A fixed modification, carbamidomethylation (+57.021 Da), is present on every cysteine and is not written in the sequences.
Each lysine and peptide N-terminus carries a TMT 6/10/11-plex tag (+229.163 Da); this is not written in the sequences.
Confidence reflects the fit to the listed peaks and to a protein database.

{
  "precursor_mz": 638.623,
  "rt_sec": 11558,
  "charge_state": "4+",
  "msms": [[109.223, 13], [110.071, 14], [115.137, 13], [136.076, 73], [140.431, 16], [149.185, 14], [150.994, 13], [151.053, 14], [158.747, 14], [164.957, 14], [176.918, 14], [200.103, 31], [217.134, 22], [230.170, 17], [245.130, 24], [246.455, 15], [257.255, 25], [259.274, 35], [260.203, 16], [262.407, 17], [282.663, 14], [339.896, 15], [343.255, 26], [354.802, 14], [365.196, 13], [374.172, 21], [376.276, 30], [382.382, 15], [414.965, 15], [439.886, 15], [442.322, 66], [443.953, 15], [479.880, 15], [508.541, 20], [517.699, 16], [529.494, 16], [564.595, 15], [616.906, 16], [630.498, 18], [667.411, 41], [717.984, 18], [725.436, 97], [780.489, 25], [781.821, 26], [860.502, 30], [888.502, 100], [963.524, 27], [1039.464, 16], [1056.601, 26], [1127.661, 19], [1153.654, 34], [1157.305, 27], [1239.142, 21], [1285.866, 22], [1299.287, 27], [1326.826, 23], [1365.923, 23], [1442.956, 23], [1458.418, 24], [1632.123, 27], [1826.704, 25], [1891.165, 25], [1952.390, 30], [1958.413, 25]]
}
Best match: LVPEGYIAQVVPFELGPHK
Assignment confidence: 99%
Modifications: only the fixed ones
Molecular formula: C116[13C]8H193N25[15N]2O30
Intensity explained: 38%
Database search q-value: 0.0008
Protein's organism: Mytilus galloprovincialis
Observed mass: 2550.463 Da
Stretches of unproven order: P3-G5, I7-V11, F13-E14, G16-H18
Peaks accounted for:
- 888.50: b6+
- 725.44: b5+
- 136.08: immonium Y
- 442.32: b2+
- 667.41: y4+
- 1153.65: y8+
- 376.28: y1+
- 860.50: a6+
- 343.26: b1+
- 1056.60: y7+
- 780.49: y5+
- 374.17: PFE internal
- 230.17: tag ion
- 110.07: immonium H

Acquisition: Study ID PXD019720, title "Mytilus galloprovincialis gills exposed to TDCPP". The sample derives from Mytilus galloprovincialis. The sample: run type: fraction series; material: gills; mixed conditions: control, solvent control (acetone) and TDCPP 10 µg/L at 7 and 28 days; extract: high pH reversed-phase peptide fraction; fraction: fraction 6. The protein sample was treated with trypsin for digestion. Data acquired on LTQ Orbitrap Elite.